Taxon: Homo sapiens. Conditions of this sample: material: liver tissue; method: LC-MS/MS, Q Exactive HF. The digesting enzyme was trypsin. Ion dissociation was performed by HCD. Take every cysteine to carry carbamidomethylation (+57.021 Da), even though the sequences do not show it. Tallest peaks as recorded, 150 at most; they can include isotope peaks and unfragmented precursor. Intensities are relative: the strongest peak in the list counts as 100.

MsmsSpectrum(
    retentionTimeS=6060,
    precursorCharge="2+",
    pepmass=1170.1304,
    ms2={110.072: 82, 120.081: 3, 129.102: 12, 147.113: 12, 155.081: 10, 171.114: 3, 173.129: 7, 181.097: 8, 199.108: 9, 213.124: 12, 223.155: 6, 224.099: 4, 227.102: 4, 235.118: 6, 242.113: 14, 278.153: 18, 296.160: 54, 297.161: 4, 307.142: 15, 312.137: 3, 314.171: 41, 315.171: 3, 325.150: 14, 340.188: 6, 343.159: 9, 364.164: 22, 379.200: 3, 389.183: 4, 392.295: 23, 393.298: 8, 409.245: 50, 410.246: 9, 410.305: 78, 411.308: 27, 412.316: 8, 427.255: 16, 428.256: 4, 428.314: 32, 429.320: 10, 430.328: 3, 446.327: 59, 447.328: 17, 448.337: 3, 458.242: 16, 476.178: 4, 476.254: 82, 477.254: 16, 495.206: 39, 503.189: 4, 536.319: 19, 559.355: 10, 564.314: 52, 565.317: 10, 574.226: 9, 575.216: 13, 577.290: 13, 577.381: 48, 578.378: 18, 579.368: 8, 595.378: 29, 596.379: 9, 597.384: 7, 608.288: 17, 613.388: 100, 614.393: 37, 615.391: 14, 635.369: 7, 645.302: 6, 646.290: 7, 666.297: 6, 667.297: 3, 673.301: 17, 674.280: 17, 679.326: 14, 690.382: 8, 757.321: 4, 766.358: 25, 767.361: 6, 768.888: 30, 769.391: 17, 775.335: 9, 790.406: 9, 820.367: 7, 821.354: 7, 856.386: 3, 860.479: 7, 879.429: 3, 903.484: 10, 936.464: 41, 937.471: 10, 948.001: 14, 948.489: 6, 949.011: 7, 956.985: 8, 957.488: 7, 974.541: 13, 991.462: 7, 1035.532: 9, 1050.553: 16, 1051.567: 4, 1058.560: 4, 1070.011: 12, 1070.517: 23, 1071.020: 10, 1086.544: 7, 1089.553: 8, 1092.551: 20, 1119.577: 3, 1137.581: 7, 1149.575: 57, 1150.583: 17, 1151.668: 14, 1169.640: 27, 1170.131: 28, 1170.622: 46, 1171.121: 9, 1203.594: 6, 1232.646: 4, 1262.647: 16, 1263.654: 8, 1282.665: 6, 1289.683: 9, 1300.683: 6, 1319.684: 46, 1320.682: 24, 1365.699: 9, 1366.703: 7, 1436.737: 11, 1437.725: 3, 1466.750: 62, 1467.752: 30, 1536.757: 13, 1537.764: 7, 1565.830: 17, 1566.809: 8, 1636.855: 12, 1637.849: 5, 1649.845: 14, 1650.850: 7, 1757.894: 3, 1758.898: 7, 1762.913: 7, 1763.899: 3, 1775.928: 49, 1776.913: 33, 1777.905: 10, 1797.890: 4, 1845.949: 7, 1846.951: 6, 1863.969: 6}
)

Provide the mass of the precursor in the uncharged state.
2338.246 Da, calculated as (m/z − 1.00728) × 2.

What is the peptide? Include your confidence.
[Acetyl]-GITLHPELFSIDNGLLTPTMK
Estimated probability: 0.90

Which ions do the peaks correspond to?
110.072 = H immonium; 120.081 = F immonium; 129.102 = y1-H2O; 147.113 = y1; 213.124 = b2; 278.153 = y2; 296.160 = b3-H2O; 297.161 = b3-H2O M+1; 314.171 = b3; 340.188 = internal-PEL; 343.159 = internal-IDN; 379.200 = y3; 409.245 = b4-H2O; 410.246 = b4-H2O M+1; 427.255 = b4; 428.256 = b4 M+1; 458.242 = y4-H2O; 476.254 = y4; 477.254 = y4 M+1; 536.319 = a5; 564.314 = b5; 565.317 = b5 M+1; 577.290 = y5; 690.382 = y6; 768.888 = b14++; 769.391 = b14++ M+1; 790.406 = b7; 860.479 = y8; 903.484 = b8; 948.001 = y17-H2O++; 948.489 = y17-NH3++; 956.985 = y17++; 957.488 = y17++ M+1; 974.541 = y9; 1050.553 = b9; 1089.553 = y10; 1119.577 = b10-H2O; 1137.581 = b10; 1232.646 = b11-H2O; 1289.683 = y12; 1365.699 = b12; 1366.703 = b12 M+1; 1436.737 = y13; 1536.757 = b14; 1537.764 = b14 M+1; 1649.845 = b15; 1650.850 = b15 M+1; 1757.894 = y16-H2O; 1758.898 = y16-NH3; 1762.913 = b16; 1775.928 = y16; 1845.949 = b17-H2O; 1846.951 = b17-H2O M+1; 1863.969 = b17

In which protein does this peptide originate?
Long-chain-fatty-acid--CoA ligase 1 (ACSL1, P33121), residues 655 to 675.